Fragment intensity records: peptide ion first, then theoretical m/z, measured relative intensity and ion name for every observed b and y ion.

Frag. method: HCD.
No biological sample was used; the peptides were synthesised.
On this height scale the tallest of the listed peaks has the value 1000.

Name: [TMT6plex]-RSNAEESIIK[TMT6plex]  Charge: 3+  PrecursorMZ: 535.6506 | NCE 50
193.64 120 <b1++>
237.16 40 <b2++>
294.18 90 <b3++>
329.70 30 <b4++>
376.28 1000 <y1>
394.22 190 <b5++>
458.74 130 <b6++>
489.36 320 <y2>
502.25 40 <b7++>
587.35 50 <b3>
658.38 60 <b4>
689.48 40 <y4>
787.43 90 <b5>
916.47 100 <b6>
1003.50 50 <b7>

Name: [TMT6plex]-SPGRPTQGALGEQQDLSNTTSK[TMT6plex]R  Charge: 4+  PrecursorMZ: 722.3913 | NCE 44
175.12 837 <y1>
314.19 122 <b4++>
317.20 1000 <b1>
360.73 71 <y4++>
411.26 71 <y5++>
460.25 61 <y10+++>
471.28 265 <b3>
505.78 265 <b8++>
511.79 82 <y7++>
541.30 592 <b9++>
568.34 408 <y8++>
597.84 418 <b10++>
619.41 102 <y3>
625.85 92 <y9++>
626.35 531 <b11++>
627.38 224 <b4>
689.88 71 <y10++>
690.88 755 <b12++>
720.46 153 <y4>
754.90 275 <b13++>
818.43 51 <y12++>
818.93 71 <b14++>
821.50 153 <y5>
825.48 102 <b6>
846.94 112 <y13++>
876.45 377 <b15++>
935.55 245 <y6>
1010.56 112 <b8>
1022.58 306 <y7>
1081.60 133 <b9>
1135.66 204 <y8>
1250.69 163 <y9>
1251.70 112 <b11>
1380.74 122 <b12>

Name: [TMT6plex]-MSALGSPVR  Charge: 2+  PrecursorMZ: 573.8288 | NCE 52
175.12 1000 <y1>
274.19 30 <y2>
361.21 370 <b1>
371.24 110 <y3>
448.24 600 <b2>
458.27 40 <y4>
515.29 70 <y5>
519.28 840 <b3>
628.38 60 <y6>
632.36 270 <b4>
689.39 420 <b5>
699.41 40 <y7>
776.42 110 <b6>
786.45 50 <y8>

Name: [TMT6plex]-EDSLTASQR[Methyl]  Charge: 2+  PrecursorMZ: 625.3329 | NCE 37
189.13 1000 <y1>
359.21 250 <b1>
474.24 570 <b2>
561.27 260 <b3>
576.31 130 <y5>
674.36 270 <b4>
775.40 330 <b5>
776.43 550 <y7>
846.44 260 <b6>
891.45 280 <y8>
933.47 140 <b7>
1061.53 170 <b8>

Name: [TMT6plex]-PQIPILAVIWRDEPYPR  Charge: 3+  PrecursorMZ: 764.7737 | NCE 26
175.12 170 <y1>
272.17 100 <y2>
435.24 10 <y3>
455.28 160 <b2>
466.73 20 <y7++>
532.29 920 <y4>
559.77 20 <y8++>
568.37 330 <b3>
616.31 30 <y9++>
661.33 620 <y5>
758.98 50 <b11++>
776.36 80 <y6>
778.50 160 <b5>
816.50 990 <b12++>
862.98 310 <y14++>
881.02 1000 <b13++>
891.59 70 <b6>
919.52 80 <y15++>
929.54 40 <b14++>
962.62 150 <b7>
983.55 50 <y16++>
1011.07 290 <b15++>
1059.60 120 <b16++>
1174.78 50 <b9>

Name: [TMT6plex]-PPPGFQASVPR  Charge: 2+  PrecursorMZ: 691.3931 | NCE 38
175.12 450 <y1>
272.17 700 <y2>
327.22 260 <b1>
371.24 130 <y3>
424.28 60 <b2>
458.27 130 <y4>
479.76 100 <y9++>
528.29 150 <y10++>
529.31 150 <y5>
578.35 550 <b4>
657.37 80 <y6>
725.42 380 <b5>
804.44 60 <y7>
853.48 170 <b6>
861.46 100 <y8>
924.51 100 <b7>
958.51 450 <y9>
1011.55 230 <b8>
1055.56 1000 <y10>
1110.61 80 <b9>

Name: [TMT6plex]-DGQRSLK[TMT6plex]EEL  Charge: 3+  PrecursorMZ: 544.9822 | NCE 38
132.10 140 <y1>
343.69 310 <b4++>
345.20 540 <b1>
387.21 80 <b5++>
402.22 120 <b2>
443.75 40 <b6++>
530.28 220 <b3>
552.33 60 <y7++>
616.36 90 <y8++>
644.87 1000 <y9++>
686.38 20 <b4>
747.45 220 <y4>
860.53 80 <y5>
886.49 40 <b6>
947.56 170 <y6>

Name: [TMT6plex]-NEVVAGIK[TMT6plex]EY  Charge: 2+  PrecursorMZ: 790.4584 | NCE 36
344.21 310 <b1>
473.26 1000 <b2>
572.32 810 <b3>
635.40 130 <b8++>
668.38 460 <y3>
671.39 660 <b4>
699.92 180 <b9++>
742.43 460 <b5>
799.45 530 <b6>
838.49 460 <y5>
909.52 620 <y6>
912.54 310 <b7>
1008.59 470 <y7>
1107.66 220 <y8>
1236.70 100 <y9>

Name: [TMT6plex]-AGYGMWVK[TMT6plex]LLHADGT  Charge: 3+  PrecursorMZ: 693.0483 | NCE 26
177.09 20 <y2>
301.21 10 <b1>
363.15 50 <y4>
500.21 530 <y5>
542.32 30 <y8++>
578.31 20 <b4>
591.86 30 <y9++>
613.29 110 <y6>
676.38 410 <b8++>
684.90 30 <y10++>
709.35 90 <b5>
726.38 90 <y7>
732.93 440 <b9++>
789.47 1000 <b10++>
858.00 150 <b11++>
888.97 10 <y14++>
895.43 40 <b6>
994.50 10 <b7>
1083.64 30 <y8>
1182.70 10 <y9>

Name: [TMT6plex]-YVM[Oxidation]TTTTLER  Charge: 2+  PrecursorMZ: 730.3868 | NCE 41
175.12 1000 <y1>
304.16 80 <y2>
393.23 910 <b1>
417.25 120 <y3>
492.30 460 <b2>
518.29 140 <y4>
619.34 190 <y5>
639.34 60 <b3>
720.39 560 <y6>
740.39 30 <b4>
821.44 200 <y7>
841.43 20 <b5>
942.48 40 <b6>

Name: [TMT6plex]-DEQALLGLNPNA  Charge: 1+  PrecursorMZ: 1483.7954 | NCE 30
301.15 70 <y3>
345.20 60 <b1>
415.19 30 <y4>
474.24 50 <b2>
602.30 100 <b3>
673.34 250 <b4>
698.38 30 <y7>
786.42 540 <b5>
811.47 10 <y8>
899.50 670 <b6>
956.53 460 <b7>
1069.61 620 <b8>
1183.65 1000 <b9>
1280.70 40 <b10>
1394.75 60 <b11>

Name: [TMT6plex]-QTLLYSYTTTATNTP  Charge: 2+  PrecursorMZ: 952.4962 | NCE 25
116.07 105 <y1>
217.12 579 <y2>
432.21 158 <y4>
459.28 158 <b2>
572.36 263 <b3>
685.44 632 <b4>
848.51 1000 <b5>
935.54 632 <b6>
1098.60 474 <b7>
1199.65 684 <b8>
1300.70 474 <b9>
1401.75 421 <b10>
1472.78 579 <b11>
1573.83 684 <b12>